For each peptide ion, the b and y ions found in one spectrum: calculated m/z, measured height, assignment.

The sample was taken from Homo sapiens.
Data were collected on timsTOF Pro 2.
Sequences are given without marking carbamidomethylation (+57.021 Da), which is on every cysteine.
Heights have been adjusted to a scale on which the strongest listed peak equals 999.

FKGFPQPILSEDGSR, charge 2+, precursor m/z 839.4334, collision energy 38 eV
480.26 [999] b4
1198.61 [924] y11
333.19 [566] b3
319.17 [479] y3
276.17 [347] b2
763.36 [335] y7
563.24 [318] y5
1402.70 [231] y13
973.49 [219] y9
802.42 [202] b7
1359.69 [202] b12
1101.55 [179] y10
650.27 [162] y6
577.31 [144] b5
705.37 [144] b6
434.20 [139] y4

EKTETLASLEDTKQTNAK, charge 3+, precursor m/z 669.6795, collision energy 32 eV
395.72 [999] y7^2
709.88 [694] y13^2
760.40 [694] y14^2
790.44 [694] y7
1034.51 [512] y9
609.30 [495] b11^2
617.82 [487] y11^2
895.44 [454] b16^2
433.24 [355] y4
517.76 [355] y9^2
359.19 [347] b3
875.45 [330] y16^2
653.34 [248] y12^2
1234.63 [215] y11
702.37 [206] b6
905.47 [206] y8
561.30 [198] y5
773.40 [182] b7
1305.66 [173] y12
689.39 [107] y6
824.92 [91] y15^2

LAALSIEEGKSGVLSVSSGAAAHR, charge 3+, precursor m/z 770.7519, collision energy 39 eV
669.34 [999] y7
756.37 [850] y8
578.81 [603] b12^2
256.17 [454] b3
471.74 [442] y10^2
1063.56 [413] y22^2
383.21 [396] y3
1211.65 [396] y13
1099.60 [373] b11
525.29 [350] y5
871.45 [333] y18^2
569.37 [321] b6
929.00 [321] b20^2
312.18 [310] y2
1255.69 [293] b13
369.25 [276] b4
528.28 [276] y11^2
742.40 [270] y16^2
582.31 [264] y6
827.45 [241] b8
942.48 [241] y10
1055.56 [230] y11
1298.68 [230] y14
698.41 [218] b7
927.99 [172] y19^2
855.44 [126] y9
1028.05 [121] y21^2
971.50 [69] y20^2
1156.62 [69] b12
454.25 [63] y4
1012.57 [57] b10

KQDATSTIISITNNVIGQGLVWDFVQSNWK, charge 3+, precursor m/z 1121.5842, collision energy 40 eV
744.39 [999] b14^2
579.82 [971] b11^2
971.52 [874] b19^2
888.96 [708] y15^2
1077.59 [638] b21^2
1209.57 [541] y9
1586.84 [486] b15
534.27 [389] y4
1170.63 [375] b22^2
1308.64 [361] y10
1158.64 [347] b11
1028.06 [319] b20^2
662.33 [305] y5
447.24 [291] y3
845.44 [291] b8
1203.12 [153] y21^2
1301.68 [153] b24^2
1023.49 [139] y8
1421.72 [139] y11

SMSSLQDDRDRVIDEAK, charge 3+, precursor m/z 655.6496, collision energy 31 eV
873.93 [999] y15^2
393.14 [453] b4
809.88 [340] b14^2
551.30 [319] y9^2
830.42 [312] y14^2
752.36 [262] b13^2
730.36 [227] y12^2
939.45 [191] y16^2
608.82 [177] y10^2
575.30 [163] y5
874.40 [163] b15^2
786.90 [85] y13^2
510.72 [71] b9^2
909.92 [71] b16^2

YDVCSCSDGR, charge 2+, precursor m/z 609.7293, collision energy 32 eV
681.26 [999] y6
594.23 [804] y5
347.17 [526] y3
279.10 [481] b2
841.29 [466] y7
378.17 [315] b3
1055.39 [240] y9
940.36 [203] y8
987.32 [165] b8
434.20 [90] y4

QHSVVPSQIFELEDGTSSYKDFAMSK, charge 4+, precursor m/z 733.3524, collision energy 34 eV
488.76 [999] b9^2
452.23 [917] b4
661.31 [608] y12^2
977.94 [598] y17^2
1321.61 [566] y12
839.89 [505] y15^2
551.29 [494] b5
436.22 [474] y4
432.22 [453] b8^2
718.82 [433] y13^2
863.44 [391] b8
976.52 [350] b9
904.41 [340] y16^2
276.15 [299] b5^2
826.41 [288] y7
698.32 [216] y6
1565.68 [216] y14
1163.54 [134] y10
583.29 [113] y5
648.35 [103] b6
1436.64 [103] y13

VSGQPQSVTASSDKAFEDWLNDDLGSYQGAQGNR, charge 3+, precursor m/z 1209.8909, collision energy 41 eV
474.24 [999] y4
1067.51 [860] b20^2
684.33 [830] b7
1472.67 [738] y27^2
1337.09 [722] y24^2
1380.61 [692] y13
597.30 [615] b6
1037.48 [584] y10
1607.74 [446] y15
372.19 [400] b4
602.30 [353] y6
1628.74 [338] y30^2
1296.10 [184] b24^2
893.42 [154] y8

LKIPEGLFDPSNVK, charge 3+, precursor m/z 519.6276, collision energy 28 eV
722.40 [999] y13^2
919.49 [884] y8
751.47 [819] b7
360.22 [615] y3
355.27 [602] b3
806.40 [577] y7
447.26 [448] y4
544.31 [359] y5
659.34 [346] y6
246.18 [307] y2
976.51 [307] y9
638.39 [295] b6
601.81 [128] y11^2

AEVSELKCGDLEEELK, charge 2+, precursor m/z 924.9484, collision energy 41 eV
260.20 [999] y2
629.31 [874] b6
1089.49 [697] b10
1092.49 [614] y9
1589.70 [510] b14
389.24 [437] y3
757.41 [427] b7
875.44 [416] y7
760.41 [406] y6
516.23 [395] b5
1549.74 [395] y13
917.44 [354] b8
1331.61 [343] b12
518.28 [323] y4
1333.67 [281] y11
1220.58 [250] y10
1202.57 [114] b11
932.46 [104] y8